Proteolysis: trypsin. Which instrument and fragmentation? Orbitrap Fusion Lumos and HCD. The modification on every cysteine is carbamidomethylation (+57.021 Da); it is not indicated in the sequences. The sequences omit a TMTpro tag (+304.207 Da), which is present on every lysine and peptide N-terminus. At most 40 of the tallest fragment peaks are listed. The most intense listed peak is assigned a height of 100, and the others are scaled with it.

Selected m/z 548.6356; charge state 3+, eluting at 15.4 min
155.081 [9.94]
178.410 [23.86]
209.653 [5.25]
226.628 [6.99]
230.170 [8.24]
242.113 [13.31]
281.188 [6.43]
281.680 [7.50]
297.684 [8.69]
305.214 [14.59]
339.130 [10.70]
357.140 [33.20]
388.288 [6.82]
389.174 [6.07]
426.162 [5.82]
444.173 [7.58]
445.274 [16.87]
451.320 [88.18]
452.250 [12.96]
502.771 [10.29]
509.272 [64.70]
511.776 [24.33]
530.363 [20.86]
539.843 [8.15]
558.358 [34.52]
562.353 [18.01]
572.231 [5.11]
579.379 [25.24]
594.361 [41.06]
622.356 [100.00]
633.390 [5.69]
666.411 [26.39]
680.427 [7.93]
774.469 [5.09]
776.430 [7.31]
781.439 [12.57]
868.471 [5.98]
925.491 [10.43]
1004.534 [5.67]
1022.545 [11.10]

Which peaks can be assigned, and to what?
451.320 y1 +K
579.379 y2 +Q
666.411 y3 +S
781.439 y4 +D
868.471 y5 +S
925.491 y6 +G
1022.545 y7 +P
511.776 y7++
452.250 b1 +M(ox)
509.272 b2 +G
622.356 b3 +L
776.430 b5 +PG
562.353 y2-NH3
281.680 y2-NH3++
1004.534 y7-H2O
502.771 y7-H2O++
445.274 b2-CH4SO
558.358 b3-CH4SO
594.361 a3
155.081 internal-PG
242.113 internal-PGS
357.140 internal-PGSD
444.173 internal-PGSDS
572.231 internal-PGSDSQ
305.214 whole tag

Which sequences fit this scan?
M(ox)GLPGSDSQK
Assignment confidence: 99%

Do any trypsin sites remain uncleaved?
The peptide contains none.

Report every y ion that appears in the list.
y1, y2, y3, y4, y5, y6 and y7.

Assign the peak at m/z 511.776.
m/z 511.776: y7++, the last 7 residues (PGSDSQK), charge 2+.

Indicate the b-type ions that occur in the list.
b1, b2, b3 and b5.